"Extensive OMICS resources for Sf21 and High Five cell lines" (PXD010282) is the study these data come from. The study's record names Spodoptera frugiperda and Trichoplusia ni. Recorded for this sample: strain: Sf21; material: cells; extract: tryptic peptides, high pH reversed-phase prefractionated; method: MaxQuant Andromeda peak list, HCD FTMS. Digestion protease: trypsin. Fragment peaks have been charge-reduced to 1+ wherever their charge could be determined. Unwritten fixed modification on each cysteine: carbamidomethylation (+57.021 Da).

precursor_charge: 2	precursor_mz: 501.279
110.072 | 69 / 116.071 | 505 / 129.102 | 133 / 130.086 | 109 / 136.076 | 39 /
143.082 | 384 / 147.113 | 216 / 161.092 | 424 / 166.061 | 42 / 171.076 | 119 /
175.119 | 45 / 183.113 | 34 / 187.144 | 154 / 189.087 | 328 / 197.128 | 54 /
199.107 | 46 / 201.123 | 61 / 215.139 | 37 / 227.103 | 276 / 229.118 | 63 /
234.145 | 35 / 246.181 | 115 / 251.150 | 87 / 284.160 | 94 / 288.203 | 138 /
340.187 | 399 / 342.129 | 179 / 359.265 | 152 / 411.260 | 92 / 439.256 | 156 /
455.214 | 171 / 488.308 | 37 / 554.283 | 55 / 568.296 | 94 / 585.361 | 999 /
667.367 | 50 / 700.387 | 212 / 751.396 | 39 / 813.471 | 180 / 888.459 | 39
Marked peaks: y1-18 129.102, y1-17 130.086, y1 147.113, a2 161.092, b2-18 171.076, internal-TL-28 187.144, b2 189.087, internal-TL-18 197.128, internal-PE-28 199.107, internal-LD-28 201.123, internal-TL 215.139, internal-PE 227.103, internal-LD 229.118, y2 246.181, b3-18 284.160, internal-PEL 340.187, internal-DPE 342.129, y3 359.265, internal-PELV 439.256, internal-LDPE 455.214, y4 488.308, y5 585.361, y6 700.387, y7 813.471
Proposed peptides:
1) STLDPELVK (99%)
Mods: none
Monoisotopic mass: 1000.5441 Da
Matched intensity: 73%
Cleavages seen: 7 of 8
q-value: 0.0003
Precursor neutral mass: 1000.543 Da